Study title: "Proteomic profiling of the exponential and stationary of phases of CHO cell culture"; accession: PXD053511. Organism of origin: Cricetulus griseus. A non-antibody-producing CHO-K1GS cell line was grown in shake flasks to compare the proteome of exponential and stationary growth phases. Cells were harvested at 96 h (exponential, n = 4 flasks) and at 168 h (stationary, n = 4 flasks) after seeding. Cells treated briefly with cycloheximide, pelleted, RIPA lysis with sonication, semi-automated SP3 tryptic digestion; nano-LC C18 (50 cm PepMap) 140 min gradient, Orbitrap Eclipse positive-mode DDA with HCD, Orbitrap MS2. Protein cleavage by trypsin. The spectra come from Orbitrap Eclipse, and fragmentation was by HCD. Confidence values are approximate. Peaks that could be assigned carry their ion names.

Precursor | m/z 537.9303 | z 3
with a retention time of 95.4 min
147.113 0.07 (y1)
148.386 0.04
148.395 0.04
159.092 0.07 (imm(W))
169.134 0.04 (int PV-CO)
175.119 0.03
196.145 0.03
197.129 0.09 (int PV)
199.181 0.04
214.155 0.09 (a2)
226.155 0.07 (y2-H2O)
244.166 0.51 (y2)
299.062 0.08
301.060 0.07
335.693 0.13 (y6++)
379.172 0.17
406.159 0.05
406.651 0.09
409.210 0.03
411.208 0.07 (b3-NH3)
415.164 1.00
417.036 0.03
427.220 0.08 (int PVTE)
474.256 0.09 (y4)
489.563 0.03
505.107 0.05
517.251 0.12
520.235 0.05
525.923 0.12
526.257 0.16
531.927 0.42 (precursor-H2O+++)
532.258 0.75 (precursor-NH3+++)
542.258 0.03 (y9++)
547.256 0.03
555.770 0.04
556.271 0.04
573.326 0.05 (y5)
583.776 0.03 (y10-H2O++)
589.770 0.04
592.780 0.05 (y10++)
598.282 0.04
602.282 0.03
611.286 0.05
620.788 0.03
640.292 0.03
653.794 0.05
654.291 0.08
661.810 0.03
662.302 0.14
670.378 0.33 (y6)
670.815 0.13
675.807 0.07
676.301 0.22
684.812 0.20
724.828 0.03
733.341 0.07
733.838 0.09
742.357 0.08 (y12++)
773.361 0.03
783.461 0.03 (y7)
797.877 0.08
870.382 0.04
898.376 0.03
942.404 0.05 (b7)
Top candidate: QLWTFDLPVTEPK with a calcium ion in place of two protons (+37.947 Da); the site is not settled (confidence 90%)
From protein: Intercellular adhesion molecule 1 (ICAM1, Q9ERF7); Location: 210-222; Species: Cricetulus griseus; Precursor neutral mass: 1610.769 Da